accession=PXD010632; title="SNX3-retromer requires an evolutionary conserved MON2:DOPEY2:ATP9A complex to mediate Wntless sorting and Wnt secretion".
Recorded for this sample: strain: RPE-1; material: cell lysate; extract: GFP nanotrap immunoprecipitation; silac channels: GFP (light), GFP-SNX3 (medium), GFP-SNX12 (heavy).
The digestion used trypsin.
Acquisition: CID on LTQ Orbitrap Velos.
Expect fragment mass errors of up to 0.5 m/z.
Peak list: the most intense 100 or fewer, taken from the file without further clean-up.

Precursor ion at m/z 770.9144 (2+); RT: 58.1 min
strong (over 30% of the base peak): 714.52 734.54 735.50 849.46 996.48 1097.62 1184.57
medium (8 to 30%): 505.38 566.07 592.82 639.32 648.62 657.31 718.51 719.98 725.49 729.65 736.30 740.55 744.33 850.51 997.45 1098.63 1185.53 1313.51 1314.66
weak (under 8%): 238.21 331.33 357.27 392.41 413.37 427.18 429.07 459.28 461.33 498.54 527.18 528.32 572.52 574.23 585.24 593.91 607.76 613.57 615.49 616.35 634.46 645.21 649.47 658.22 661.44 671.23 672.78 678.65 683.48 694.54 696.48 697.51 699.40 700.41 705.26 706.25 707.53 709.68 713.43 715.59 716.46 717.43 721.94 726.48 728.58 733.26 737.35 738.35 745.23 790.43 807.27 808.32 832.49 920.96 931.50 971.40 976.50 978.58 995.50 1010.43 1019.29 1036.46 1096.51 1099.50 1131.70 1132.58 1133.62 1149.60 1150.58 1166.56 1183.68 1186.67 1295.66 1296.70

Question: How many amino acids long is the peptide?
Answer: It contains 13 residues.

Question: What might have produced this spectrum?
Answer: LNESTFDTQITK[Label:13C(6)15N(2)]K[Label:13C(6)15N(2)], probability 99%

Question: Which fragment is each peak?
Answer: 734.54: y6, 1184.57: y10, 996.48: y8, 1097.62: y9, 714.52: y12++, 849.46: y7, 657.31: y11++, 1185.53: y10 M+1, 997.45: y8 M+1, 592.82: y10++, 1313.51: y11, 505.38: y4, 1098.63: y9 M+1, 850.51: y7 M+1, 1314.66: y11 M+1, 1132.58: b10-NH3, 807.27: b7, 832.49: y7-NH3, 1296.70: y11-NH3, 392.41: y3, 527.18: b5-H2O, 427.18: b4-NH3, 357.27: b3, 1295.66: y11-H2O, 1133.62: b10-NH3 M+1, 1166.56: y10-H2O, 1149.60: b10, 978.58: y8-H2O, 616.35: y5-NH3, 1036.46: b9

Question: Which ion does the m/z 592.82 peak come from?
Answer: The peak at m/z 592.82 is y10++: the last 10 residues (STFDTQITKK), charge 2+.

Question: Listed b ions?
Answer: b3, b7, b9 and b10.

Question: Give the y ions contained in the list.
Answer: y3, y4, y6, y7, y8, y9, y10, y11 and y12.

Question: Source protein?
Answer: DNA-dependent protein kinase catalytic subunit (PRKDC, P78527), residues 1858 to 1870.